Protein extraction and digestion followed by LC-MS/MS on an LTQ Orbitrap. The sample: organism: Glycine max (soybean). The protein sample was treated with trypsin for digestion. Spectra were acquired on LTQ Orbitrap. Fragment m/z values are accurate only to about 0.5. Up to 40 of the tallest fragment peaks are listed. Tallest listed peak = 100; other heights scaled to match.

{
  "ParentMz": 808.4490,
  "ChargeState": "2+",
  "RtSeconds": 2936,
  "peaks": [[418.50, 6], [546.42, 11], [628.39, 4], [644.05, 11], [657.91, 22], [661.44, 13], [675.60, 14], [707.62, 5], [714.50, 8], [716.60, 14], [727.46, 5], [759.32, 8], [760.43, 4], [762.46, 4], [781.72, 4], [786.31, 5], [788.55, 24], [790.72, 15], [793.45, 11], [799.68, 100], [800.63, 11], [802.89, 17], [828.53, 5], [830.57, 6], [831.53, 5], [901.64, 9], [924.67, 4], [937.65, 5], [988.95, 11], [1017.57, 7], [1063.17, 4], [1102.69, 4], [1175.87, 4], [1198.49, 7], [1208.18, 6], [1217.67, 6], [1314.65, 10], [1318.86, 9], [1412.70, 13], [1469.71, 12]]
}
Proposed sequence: IALTDNSIIEQTLGK (0.99)
Modified residues: none | Molecular formula: C70H122N18O25 | Calculated mass: 1614.8829 Da | Precursor mass error: +0.4 ppm | Matched intensity: 57% | Bonds covered: 12 of 14 | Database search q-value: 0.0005 | Stretches of unproven order: I1-A2, T12-L13
Annotation: y4 = 418.50 | y5 = 546.42 | y6 = 675.60 | y7 = 788.55 | y8 = 901.64 | y9 = 988.95 | y10 = 1102.69 | y11 = 1217.67 | y12 = 1318.86 | y13^2 = 716.60 | b6 = 628.39 | b8 = 828.53 | b13 = 1412.70 | b14 = 1469.71 | y13-18^2 = 707.62 | b9-17 = 924.67 | precursor-18^2 = 799.68